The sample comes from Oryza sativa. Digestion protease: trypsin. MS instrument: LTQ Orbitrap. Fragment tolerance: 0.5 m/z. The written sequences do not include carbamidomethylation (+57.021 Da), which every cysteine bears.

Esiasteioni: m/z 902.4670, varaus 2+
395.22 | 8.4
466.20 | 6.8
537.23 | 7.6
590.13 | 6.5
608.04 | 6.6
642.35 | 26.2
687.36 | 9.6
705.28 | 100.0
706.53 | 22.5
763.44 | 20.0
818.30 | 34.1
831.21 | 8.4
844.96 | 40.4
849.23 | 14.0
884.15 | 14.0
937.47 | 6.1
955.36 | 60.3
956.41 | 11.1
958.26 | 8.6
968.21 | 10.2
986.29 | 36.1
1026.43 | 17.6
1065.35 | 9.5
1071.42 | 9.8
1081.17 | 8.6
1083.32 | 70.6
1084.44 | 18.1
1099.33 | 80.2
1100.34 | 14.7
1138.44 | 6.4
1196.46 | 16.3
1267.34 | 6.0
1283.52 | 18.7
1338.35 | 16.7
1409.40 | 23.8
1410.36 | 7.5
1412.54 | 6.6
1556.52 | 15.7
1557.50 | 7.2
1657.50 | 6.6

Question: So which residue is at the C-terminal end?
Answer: Lysine (K).

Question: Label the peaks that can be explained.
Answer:
395.22: y3 +FTK
466.20: y4 +A
537.23: y5 +A
705.28: y7 +PA
818.30: y8 +L
955.36: y9 +H
1026.43: y10 +A
1083.32: y11 +G
1283.52: y13 +SL
642.35: y13 2+
1412.54: y14 +E
763.44: y15 2+ +L
844.96: y16 2+ +Y
608.04: b5
849.23: b8 +LGA
986.29: b9 +H
1099.33: b10 +L
1267.34: b12 +PA
1338.35: b13 +A
1409.40: b14 +A
1556.52: b15 +F
1657.50: b16 +T
937.47: y9-H2O
1065.35: y11-H2O
831.21: b8-H2O
968.21: b9-H2O
958.26: a9
1071.42: a10
1196.46: b11 or y12
956.41: y9 isotope
1084.44: y11 isotope
1100.34: b10 isotope
1410.36: b14 isotope
1557.50: b15 isotope

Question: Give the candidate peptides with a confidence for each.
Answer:
* DYLESLGAHLPAAAFTK (0.99)

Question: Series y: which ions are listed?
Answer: y3, y4, y5, y7, y8, y9, y10, y11, y13, y14, y15 and y16.

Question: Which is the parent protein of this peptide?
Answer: Os02g0100300 protein (Os02g0100300, Q67IX4), residues 33 to 49.